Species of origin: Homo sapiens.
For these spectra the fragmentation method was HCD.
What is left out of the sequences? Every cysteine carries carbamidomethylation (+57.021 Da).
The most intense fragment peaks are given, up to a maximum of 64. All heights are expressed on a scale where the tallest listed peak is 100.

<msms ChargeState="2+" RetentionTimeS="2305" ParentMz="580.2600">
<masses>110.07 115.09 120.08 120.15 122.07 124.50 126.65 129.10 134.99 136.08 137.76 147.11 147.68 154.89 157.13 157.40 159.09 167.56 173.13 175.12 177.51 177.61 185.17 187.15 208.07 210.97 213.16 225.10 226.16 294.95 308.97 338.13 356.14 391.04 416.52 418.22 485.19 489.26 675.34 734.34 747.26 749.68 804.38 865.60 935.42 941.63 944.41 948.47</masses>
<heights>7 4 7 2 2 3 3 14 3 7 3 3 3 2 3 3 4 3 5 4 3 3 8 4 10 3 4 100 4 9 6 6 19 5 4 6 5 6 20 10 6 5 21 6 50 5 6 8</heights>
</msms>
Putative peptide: SHMQ(deam)WAWGR (near certain, 99%)
PTMs: deamidation on Q4
Monoisotopic mass: 1158.5029 Da
Error: +2.2 ppm
Matched intensity: 58%
Protein: Phosphatidate phosphatase LPIN3 (LPIN3, Q9BQK8)
Taxon: Homo sapiens
Measured neutral mass: 1158.505 Da
Explained peaks:
y1 175.12
y3 418.22
y4 489.26
y5 675.34
y6 804.38
y7 935.42
b2 225.10
b3 356.14
b4 485.19
b3-H2O 338.13
imm(H) 110.07
imm(W) 159.09